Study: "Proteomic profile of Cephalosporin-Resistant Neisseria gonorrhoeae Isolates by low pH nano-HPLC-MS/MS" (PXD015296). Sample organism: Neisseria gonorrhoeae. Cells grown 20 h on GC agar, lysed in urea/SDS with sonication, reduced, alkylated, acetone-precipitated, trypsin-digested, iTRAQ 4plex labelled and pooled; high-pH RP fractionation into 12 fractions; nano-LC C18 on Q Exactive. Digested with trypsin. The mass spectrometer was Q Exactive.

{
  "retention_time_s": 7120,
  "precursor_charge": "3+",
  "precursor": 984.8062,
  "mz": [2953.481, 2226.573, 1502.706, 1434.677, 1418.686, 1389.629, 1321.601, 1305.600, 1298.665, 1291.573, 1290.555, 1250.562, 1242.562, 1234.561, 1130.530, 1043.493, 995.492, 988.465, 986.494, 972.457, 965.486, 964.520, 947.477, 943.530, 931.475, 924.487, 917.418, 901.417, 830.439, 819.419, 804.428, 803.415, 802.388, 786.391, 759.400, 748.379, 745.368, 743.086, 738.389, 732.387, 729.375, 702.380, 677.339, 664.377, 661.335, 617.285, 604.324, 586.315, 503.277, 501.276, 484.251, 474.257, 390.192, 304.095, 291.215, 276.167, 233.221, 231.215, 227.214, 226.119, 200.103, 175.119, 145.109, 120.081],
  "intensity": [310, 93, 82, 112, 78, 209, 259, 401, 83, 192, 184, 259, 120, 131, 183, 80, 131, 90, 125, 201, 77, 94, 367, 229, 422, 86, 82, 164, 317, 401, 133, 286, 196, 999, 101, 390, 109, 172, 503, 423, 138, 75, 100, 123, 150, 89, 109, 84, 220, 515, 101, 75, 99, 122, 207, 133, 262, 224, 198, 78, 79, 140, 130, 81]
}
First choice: (+144.10)-NMITGAAQM(+15.99)DGAILVC(+57.02)SAADGPM(+15.99)PQTR (confidence 0.55); or (+144.10)-NM(+15.99)ITGAAQM(+15.99)DGAILVC(+57.02)SAADGPMPQTR (confidence 0.30)
The site of the modification is ambiguous.
Precursor neutral mass: 2951.397 Da
Annotated peaks for the leading candidate:
y1 175.119
y2 276.167
y4 501.276
y6 745.368
y7 802.388
y8 917.418
y9 988.465
b2 390.192
b3 503.277
b4 604.324
b5 661.335
b6 732.387
b7 803.415
b8 931.475
b11 1250.562
b12 1321.601
b13 1434.677
y4-NH3 484.251
y7-CH4SO 738.389
y10-CH4SO 995.492
b4-H2O 586.315
b7-NH3 786.391
internal GAA 200.103
intact tag 145.109